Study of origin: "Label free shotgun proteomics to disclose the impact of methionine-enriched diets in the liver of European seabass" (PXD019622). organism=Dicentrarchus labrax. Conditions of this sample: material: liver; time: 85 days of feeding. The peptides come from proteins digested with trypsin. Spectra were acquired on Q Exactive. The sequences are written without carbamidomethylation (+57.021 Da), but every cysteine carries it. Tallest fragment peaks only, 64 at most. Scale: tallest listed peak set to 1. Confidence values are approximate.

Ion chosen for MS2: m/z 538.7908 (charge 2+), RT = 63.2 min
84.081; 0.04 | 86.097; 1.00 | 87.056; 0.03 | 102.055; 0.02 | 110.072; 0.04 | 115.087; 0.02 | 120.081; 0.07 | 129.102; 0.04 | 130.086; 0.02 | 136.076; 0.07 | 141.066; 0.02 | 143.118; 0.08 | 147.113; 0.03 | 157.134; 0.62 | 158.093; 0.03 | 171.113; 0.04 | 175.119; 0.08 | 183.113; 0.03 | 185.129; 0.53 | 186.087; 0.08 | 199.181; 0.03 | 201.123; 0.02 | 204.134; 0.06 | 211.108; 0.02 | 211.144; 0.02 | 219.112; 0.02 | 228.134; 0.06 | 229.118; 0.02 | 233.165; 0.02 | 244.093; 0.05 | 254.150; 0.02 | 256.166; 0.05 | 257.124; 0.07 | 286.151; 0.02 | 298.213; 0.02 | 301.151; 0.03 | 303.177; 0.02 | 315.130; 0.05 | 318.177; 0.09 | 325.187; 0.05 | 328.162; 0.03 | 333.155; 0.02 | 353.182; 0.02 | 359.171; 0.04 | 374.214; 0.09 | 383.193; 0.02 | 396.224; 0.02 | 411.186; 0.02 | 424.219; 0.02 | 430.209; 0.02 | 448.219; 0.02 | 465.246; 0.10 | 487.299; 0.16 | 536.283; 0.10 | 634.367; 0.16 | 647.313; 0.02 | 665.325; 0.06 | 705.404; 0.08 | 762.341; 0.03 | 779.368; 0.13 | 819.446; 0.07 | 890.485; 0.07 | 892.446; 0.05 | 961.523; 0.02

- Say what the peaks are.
  147.113,y1 +K
204.134,y2 +G
318.177,y3 +N
465.246,y4 +F
536.283,y5 +A
665.325,y6 +E
779.368,y7 +N
892.446,y8 +L
185.129,b2 +AL
298.213,b3 +L
129.102,y1-H2O
130.086,y1-NH3
301.151,y3-NH3
448.219,y4-NH3
647.313,y6-H2O
762.341,y7-NH3
157.134,a2
219.112,int(AF)
228.134,int(LN)
244.093,int(NE)
315.130,int(NEA)
333.155,int(AFN)
84.081,imm K-NH3
86.097,imm L/I
87.056,imm N
102.055,imm E
120.081,imm F

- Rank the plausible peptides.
  ALLNEAFNGK
Conf.: confident, 99%
Likely co-fragmented peptide: LAANAFLAQR (2+), giving y1 175.119, b3 256.166, y2 303.177, y3 374.214, y4 487.299, y5 634.367, y6 705.404, y7 819.446, y8 890.485, y9 961.523